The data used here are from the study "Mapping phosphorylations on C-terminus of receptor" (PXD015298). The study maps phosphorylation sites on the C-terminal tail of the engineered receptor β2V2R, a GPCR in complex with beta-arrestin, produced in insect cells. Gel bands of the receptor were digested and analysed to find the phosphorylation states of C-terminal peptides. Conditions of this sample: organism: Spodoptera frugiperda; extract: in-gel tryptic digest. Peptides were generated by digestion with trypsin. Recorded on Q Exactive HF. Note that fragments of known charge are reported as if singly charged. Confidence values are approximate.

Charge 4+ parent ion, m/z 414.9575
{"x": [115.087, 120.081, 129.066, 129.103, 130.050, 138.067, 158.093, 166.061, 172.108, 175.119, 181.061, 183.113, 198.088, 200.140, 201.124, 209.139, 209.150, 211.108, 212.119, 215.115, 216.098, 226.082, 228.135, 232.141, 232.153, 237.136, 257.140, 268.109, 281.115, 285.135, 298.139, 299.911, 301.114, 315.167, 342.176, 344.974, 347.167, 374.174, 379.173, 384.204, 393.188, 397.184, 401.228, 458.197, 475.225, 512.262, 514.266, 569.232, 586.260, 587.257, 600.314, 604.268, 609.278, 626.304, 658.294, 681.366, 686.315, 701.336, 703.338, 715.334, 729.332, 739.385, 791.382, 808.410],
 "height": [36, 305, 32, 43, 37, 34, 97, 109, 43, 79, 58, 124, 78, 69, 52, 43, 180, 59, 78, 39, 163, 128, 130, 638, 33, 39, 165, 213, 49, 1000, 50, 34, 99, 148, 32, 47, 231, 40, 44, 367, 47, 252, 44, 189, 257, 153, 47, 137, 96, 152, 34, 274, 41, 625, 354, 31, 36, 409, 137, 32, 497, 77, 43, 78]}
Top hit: FHVQNLSQVEQDGR
Certainty: 99%
Alternatives: -
Modifications: none
Chemical formula: C70H109N23O24
Calculated mass: 1655.8016 Da
Mass error: -0.4 ppm
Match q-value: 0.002
Observed mass: 1655.801 Da
Residues whose order the peaks leave open: F1-H2, S7-Q8
Annotation: 120.081 is imm F, 158.093 is y1-NH3+, 175.119 is y1+, 183.113 is int LS-H2O, 198.088 is int SQ-H2O, 200.140 is int VQ-CO, 201.124 is int LS, 209.139 is int HV-CO, 215.115 is y2-NH3+, 216.098 is int SQ, 228.135 is int VQ, 232.141 is y2+, 237.136 is int HV, 257.140 is a2+, 285.135 is b2+, 301.114 is int QDG, 315.167 is int NLS, 342.176 is int VQN, 347.167 is y3+, 384.204 is b3+, 458.197 is y4-NH3+, 475.225 is y4+, 512.262 is b4+, 586.260 is y5-H2O+, 604.268 is y5+, 609.278 is b5-NH3+, 626.304 is b5+, 686.315 is y6-NH3+, 703.338 is y6+, 739.385 is b6+, 808.410 is b7-H2O+